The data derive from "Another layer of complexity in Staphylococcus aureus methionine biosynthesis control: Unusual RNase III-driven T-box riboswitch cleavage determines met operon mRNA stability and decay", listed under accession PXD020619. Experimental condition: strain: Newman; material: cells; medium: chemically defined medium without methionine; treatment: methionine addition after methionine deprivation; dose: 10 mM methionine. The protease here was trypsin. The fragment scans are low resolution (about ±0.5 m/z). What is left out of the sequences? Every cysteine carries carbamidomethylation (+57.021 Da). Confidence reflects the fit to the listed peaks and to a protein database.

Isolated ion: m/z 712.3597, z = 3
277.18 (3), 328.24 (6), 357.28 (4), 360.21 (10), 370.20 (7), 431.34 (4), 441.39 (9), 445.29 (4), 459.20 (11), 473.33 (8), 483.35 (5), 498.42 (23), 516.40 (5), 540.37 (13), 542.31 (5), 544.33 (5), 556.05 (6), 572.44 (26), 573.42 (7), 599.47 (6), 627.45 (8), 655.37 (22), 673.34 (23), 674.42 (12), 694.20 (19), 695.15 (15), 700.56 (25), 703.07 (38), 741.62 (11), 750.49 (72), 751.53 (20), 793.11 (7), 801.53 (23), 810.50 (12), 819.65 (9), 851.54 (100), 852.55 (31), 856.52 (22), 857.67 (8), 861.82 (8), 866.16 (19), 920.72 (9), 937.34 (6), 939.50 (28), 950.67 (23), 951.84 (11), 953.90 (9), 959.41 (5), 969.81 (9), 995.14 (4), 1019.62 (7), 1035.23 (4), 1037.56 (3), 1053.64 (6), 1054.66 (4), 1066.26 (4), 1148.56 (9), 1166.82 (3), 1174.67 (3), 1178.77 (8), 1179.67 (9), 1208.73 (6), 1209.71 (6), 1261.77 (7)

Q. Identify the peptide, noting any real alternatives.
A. EQFEFEKVEIDNEPLIR, probability 99%

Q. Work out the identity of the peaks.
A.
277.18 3 none
328.24 6 none
357.28 4 none
360.21 10 none
370.20 7 none
431.34 4 none
441.39 9 none
445.29 4 none
459.20 11 none
473.33 8 none
483.35 5 none
498.42 23 y4
516.40 5 b4-H2O
540.37 13 none
542.31 5 none
544.33 5 none
556.05 6 none
572.44 26 none
573.42 7 none
599.47 6 y10^2+
627.45 8 y5
655.37 22 none
673.34 23 none
674.42 12 none
694.20 19 none
695.15 15 none
700.56 25 none
703.07 38 none
741.62 11 y6
750.49 72 none
751.53 20 none
793.11 7 none
801.53 23 y13^2+
810.50 12 b6
819.65 9 b13^2+
851.54 100 none
852.55 31 none
856.52 22 y7
857.67 8 y7 iso1
861.82 8 none
866.16 19 y14^2+
920.72 9 none
937.34 6 none
939.50 28 y15^2+
950.67 23 none
951.84 11 none
953.90 9 none
959.41 5 none
969.81 9 y8
995.14 4 none
1019.62 7 b8-H2O
1035.23 4 none
1037.56 3 b8
1053.64 6 none
1054.66 4 none
1066.26 4 none
1148.56 9 none
1166.82 3 b9
1174.67 3 none
1178.77 8 none
1179.67 9 none
1208.73 6 none
1209.71 6 none
1261.77 7 b10-H2O